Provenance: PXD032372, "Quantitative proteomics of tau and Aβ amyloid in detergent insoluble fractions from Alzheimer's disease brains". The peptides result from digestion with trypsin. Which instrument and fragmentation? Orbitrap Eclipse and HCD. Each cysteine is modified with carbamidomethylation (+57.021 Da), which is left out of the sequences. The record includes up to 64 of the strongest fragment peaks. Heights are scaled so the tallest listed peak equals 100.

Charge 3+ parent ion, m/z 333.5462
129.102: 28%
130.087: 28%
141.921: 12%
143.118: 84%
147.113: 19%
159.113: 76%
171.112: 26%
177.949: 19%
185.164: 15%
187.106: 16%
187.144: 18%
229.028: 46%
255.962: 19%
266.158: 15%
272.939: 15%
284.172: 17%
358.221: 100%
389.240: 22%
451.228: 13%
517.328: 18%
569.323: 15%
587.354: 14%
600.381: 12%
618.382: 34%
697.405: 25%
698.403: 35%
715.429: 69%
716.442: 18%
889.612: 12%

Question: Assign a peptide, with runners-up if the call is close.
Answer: {"AVLPTKLEK": "99%"}

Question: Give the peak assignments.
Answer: 129.10 is y1-H2O+, 130.09 is y1-NH3+, 143.12 is a2+, 147.11 is y1+, 171.11 is b2+, 358.22 is y6++, 389.24 is y3+, 517.33 is y4+, 618.38 is y5+, 698.40 is y6-NH3+, 715.43 is y6+

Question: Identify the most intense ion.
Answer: The ion y6++ gives the peak at m/z 358.221; it corresponds to the last 6 residues (PTKLEK), charge 2+.